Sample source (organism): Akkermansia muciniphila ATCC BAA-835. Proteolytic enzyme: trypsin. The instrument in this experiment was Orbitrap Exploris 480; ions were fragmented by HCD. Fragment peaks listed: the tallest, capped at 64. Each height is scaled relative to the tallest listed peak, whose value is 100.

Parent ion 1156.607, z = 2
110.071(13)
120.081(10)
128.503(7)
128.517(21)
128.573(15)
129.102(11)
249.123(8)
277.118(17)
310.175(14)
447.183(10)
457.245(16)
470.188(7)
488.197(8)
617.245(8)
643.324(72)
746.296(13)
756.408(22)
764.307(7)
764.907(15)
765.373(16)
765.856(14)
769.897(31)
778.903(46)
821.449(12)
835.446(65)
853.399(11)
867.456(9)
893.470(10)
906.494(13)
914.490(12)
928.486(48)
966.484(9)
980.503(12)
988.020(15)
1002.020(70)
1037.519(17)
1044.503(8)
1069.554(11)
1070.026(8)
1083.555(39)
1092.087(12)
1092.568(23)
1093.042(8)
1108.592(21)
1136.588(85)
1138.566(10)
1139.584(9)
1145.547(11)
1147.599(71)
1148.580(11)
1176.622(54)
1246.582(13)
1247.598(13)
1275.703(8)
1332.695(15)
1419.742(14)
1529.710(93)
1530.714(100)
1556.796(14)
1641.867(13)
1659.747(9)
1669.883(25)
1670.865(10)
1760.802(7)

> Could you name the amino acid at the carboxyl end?
Lysine, symbol K.

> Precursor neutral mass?
Subtract 1.00728 from the m/z and multiply the result by 2: 2311.199 Da.

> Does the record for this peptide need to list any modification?
Negative.

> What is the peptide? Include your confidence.
ERMGHIELAVPVSHIWFYK
ID confidence: 98%
Alternatives: none close

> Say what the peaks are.
  1136.588 b10
  643.324 y4
  1147.599 parent-H2O(2+)
  1002.020 b17(2+)
  835.446 b15(2+)
  1176.622 y9
  928.486 b16(2+)
  778.903 b14(2+)
  1083.555 b18(2+)
  769.897 b14-H2O(2+)
  1669.883 b15
  756.408 y5
  1108.592 a10
  1037.519 b9
  457.245 y3
  1556.796 b14
  310.175 y2
  1419.742 b13
  110.071 Imm-H
  980.503 y7
  1092.087 y18(2+)
  853.399 b7
  129.102 y1-H2O
  120.081 Imm-F
  893.470 y6
  966.484 b8

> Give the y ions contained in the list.
y2, y3, y4, y5, y6, y7, y9 and y18.

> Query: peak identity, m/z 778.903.
m/z: 778.903 | Ion: b14(2+) | Description: the first 14 residues (ERMGHIELAVPVSH), charge 2+